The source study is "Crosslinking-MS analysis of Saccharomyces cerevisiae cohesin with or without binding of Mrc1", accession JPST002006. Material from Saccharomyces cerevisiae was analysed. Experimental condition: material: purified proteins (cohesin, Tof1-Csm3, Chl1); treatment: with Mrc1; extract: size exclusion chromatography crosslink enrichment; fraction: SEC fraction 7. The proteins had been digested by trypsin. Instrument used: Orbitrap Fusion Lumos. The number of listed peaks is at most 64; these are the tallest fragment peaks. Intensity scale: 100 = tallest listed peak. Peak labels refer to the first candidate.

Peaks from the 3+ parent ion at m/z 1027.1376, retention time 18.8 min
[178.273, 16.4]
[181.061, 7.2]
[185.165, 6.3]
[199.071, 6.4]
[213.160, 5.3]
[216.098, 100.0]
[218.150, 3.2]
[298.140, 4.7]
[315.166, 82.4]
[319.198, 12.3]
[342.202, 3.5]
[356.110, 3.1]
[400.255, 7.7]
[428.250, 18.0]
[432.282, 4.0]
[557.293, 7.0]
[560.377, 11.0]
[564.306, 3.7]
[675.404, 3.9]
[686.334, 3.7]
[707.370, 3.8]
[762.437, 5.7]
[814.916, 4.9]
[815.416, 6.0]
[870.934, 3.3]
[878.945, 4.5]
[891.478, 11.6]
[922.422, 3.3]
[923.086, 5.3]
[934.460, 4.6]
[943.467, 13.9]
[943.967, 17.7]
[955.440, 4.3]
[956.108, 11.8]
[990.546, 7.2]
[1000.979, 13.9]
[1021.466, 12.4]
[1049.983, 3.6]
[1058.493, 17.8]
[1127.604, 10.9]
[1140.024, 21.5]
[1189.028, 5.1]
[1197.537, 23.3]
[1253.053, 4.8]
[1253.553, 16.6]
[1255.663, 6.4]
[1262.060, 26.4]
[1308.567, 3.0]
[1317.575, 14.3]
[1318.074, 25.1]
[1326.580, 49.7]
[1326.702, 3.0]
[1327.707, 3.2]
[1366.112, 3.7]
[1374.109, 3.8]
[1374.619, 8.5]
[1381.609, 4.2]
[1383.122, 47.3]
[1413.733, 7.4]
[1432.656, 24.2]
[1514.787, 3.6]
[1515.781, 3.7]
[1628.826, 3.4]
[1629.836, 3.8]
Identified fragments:
mz,ion
218.150,y2 +AK
319.198,y3 +T
432.282,y4 +I
560.377,y5 +K
675.404,y6 +D
762.437,y7 +S
891.478,y8 +E
990.546,y9 +V
1127.604,y10 +H
564.306,y10(2+)
1255.663,y11 +Q
1326.702,y12 +A
1413.733,y13 +S
707.370,y13(2+)
1514.787,y14 +T
1628.826,y15 +N
814.916,y15(2+)
878.945,y16(2+) +Q
943.467,y17(2+) +E
1000.979,y18(2+) +D
1058.493,y19(2+) +D
1140.024,y20(2+) +Y
1197.537,y21(2+) +D
1262.060,y22(2+) +E
1326.580,y23(2+) +E
1383.122,y24(2+) +I
922.422,y24(3+)
1432.656,y25(2+) +V
955.440,y25(3+)
216.098,b2 +SQ
315.166,b3 +V
428.250,b4 +I
557.293,b5 +E
686.334,b6 +E
934.460,y17-H2O(2+)
1049.983,y19-NH3(2+)
1189.028,y21-NH3(2+)
1253.053,y22-H2O(2+)
1253.553,y22-NH3(2+)
1317.575,y23-H2O(2+)
1318.074,y23-NH3(2+)
1374.109,y24-H2O(2+)
1374.619,y24-NH3(2+)
199.071,b2-NH3
298.140,b3-NH3
400.255,a4
1021.466,precursor-NH3(3+)
185.165,VI-CO internal
213.160,VI internal
342.202,VIE internal
815.416,y15(2+) iso1
943.967,y17(2+) iso1
1327.707,y12 iso1
1515.781,y14 iso1
1629.836,y15 iso1
Proposed sequence: SQVIEEDYDDEQNTSAQHVESDKITAK (0.99)
Molecular formula: C127H199N35O54; Theoretical neutral mass: 3078.3902 Da; Share of listed intensity explained: 93%; Backbone bonds with an ion: 24 of 26; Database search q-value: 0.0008; Organism: Saccharomyces cerevisiae; Measured neutral mass: 3078.391 Da